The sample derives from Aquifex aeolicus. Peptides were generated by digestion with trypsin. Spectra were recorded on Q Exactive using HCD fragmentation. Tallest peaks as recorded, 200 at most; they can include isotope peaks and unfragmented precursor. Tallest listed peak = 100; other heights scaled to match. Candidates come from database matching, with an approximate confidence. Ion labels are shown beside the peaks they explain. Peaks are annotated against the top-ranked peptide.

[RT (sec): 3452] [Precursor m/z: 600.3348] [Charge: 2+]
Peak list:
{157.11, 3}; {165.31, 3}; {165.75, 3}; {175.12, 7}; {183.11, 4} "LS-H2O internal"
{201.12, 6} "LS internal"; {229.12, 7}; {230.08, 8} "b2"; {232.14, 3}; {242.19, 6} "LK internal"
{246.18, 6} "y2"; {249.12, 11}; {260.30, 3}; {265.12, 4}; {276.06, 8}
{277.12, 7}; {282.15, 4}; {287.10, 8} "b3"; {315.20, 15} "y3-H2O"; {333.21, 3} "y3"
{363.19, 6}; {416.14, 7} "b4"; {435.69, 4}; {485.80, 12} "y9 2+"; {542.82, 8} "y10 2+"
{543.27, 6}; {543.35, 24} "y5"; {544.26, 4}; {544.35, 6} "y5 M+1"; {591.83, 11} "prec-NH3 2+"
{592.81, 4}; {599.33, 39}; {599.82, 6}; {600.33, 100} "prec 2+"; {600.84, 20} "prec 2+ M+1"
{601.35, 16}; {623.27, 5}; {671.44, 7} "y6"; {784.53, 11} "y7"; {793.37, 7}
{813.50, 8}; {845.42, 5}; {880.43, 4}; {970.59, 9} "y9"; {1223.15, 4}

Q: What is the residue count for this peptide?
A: Number of residues: 11.

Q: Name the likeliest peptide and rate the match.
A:
- DNGELKPLSVK (0.99)